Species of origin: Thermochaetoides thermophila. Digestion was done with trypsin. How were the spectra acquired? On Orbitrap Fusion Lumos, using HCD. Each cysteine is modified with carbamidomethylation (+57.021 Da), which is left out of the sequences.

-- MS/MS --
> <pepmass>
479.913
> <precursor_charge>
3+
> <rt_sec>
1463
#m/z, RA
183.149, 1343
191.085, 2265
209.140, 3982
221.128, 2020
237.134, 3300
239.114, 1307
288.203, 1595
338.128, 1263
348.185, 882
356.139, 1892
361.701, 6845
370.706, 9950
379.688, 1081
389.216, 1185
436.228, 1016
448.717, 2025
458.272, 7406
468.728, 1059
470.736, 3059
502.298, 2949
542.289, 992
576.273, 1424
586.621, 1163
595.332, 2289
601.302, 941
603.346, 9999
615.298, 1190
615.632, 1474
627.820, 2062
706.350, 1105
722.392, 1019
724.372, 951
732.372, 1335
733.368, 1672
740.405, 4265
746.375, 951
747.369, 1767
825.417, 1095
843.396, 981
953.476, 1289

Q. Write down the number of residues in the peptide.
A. Length: 12 residues.

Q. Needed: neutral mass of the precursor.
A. The neutral mass is 1436.717 Da, from (m/z − 1.00728) × 3.

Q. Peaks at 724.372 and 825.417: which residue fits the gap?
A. Delta = 101.045; match: threonine (T) (residue mass 101.048).

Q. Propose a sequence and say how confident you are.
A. HVTFQTEHPSVR (0.99)

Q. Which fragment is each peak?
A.
458.272,y4
595.332,y5
724.372,y6
825.417,y7
953.476,y8
601.302,y10 2+
237.134,b2
843.396,b7
221.128,y4-NH3 2+
468.728,y8-NH3 2+
209.140,a2

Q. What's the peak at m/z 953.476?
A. Identity of m/z 953.476: y8 - the last 8 residues (QTEHPSVR), charge 1+.

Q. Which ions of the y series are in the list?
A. y4, y5, y6, y7, y8 and y10.

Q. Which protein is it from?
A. Calcineurin-like phosphoesterase domain-containing protein (CTHT_0074670, G0SI65, Chaetomium thermophilum), residues 142 to 153.

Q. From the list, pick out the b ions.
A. b2 and b7.